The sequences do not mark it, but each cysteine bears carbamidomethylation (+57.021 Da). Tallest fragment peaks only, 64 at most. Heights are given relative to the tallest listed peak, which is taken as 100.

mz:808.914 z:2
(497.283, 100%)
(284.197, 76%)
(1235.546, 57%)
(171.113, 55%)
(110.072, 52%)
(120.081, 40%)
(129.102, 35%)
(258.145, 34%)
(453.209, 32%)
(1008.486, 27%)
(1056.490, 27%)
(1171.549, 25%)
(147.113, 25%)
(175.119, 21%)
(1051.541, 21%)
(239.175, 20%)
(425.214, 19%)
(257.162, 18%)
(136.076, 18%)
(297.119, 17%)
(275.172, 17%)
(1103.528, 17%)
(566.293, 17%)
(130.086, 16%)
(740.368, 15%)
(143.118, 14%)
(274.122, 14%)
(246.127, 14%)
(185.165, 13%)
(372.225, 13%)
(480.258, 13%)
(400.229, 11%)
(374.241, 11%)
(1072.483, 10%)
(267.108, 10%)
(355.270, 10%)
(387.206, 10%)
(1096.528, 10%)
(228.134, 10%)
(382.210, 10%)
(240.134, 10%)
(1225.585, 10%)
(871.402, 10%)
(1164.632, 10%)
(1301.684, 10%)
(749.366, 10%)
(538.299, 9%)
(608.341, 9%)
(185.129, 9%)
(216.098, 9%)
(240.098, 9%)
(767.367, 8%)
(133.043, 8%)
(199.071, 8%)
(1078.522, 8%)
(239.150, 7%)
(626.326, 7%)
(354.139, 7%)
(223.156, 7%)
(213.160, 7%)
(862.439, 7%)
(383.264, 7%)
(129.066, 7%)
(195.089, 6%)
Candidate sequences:
  VSEHINSIESFVQK (0.99)
Elemental formula: C71H113N19O24
Share of listed intensity explained: 36%
Cleavages seen: 9 of 13
Order not shown by the fragments: V1-E3, N6-S7, I8-E9
Fragment assignments: 110.07 (immonium H), 120.08 (immonium F), 129.10 (y1-H2O), 130.09 (y1-NH3), 147.11 (y1), 257.16 (y2-H2O), 258.15 (y2-NH3), 275.17 (y2), 354.14 (int(SEH)), 374.24 (y3), 425.21 (a4), 453.21 (b4), 538.30 (a5), 566.29 (b5), 608.34 (y5), 767.37 (b7), 862.44 (b8-H2O), 1051.54 (y9), 1078.52 (b10-H2O), 1096.53 (b10), 1164.63 (y10), 1225.59 (b11-H2O), 1301.68 (y11)

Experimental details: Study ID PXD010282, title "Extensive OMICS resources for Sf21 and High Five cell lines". The study covers Spodoptera frugiperda and Trichoplusia ni. Conditions of this sample: strain: Sf21; material: cells; extract: tryptic peptides, high pH reversed-phase prefractionated; method: MaxQuant Andromeda peak list, HCD FTMS. The proteins underwent trypsin digestion. Fragments with a clear isotope pattern were recalculated as singly charged ions.